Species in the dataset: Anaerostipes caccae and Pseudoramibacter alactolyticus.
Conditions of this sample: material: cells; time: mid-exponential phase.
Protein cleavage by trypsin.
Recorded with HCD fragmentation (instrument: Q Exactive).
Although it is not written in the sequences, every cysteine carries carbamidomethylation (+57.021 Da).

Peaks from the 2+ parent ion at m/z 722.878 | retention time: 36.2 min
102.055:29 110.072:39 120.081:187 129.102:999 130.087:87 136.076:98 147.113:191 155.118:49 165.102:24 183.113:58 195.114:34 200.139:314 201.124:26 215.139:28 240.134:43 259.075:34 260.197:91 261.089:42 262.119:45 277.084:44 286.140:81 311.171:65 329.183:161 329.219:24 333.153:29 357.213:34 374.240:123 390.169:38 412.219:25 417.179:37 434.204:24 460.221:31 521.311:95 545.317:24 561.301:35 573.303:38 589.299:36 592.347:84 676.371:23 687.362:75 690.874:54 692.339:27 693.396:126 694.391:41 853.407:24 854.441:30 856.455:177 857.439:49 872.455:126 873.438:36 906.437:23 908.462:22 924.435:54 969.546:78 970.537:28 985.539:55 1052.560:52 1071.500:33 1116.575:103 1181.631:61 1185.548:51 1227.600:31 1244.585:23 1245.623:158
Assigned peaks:
  147.11 y1+ +K
  260.20 y2+ +I
  374.24 y3+ +N
  521.31 y4+ +F
  592.35 y5+ +A
  693.40 y6+ +T
  856.46 y7+ +Y
  969.55 y8+ +I
  1116.58 y9+ +M[Oxidation]
  1245.62 y10+ +E
  687.36 y11++ +K
  200.14 b2+ +AK
  329.18 b3+ +E
  589.30 b5+ +M[Oxidation]I
  853.41 b7+ +YT
  924.44 b8+ +A
  1071.50 b9+ +F
  1185.55 b10+ +N
  129.10 y1-H2O+
  130.09 y1-NH3+
  357.21 y3-NH3+
  676.37 y6-NH3+
  1227.60 y10-H2O+
  183.11 b2-NH3+
  311.17 b3-H2O+
  412.22 b4-CH4SO+
  906.44 b8-H2O+
  259.08 internal-EM[Oxidation]-H2O
  262.12 internal-FN
  277.08 internal-EM[Oxidation]
  390.17 internal-EM[Oxidation]I
  434.20 internal-TAFN
  102.06 imm E
  120.08 imm F
  136.08 imm Y
Suggested sequence: AKEM[Oxidation]IYTAFNIK
How sure: 99%
PTMs: oxidation on M4
Formula: C66H105N15O19S
Calculated mass: 1443.7432 Da
Cleavages seen: 11 of 11
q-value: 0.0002
Source protein: short-chain-enoyl-CoA hydratase (crt, B0M9N3)
Residues the ladder does not order: none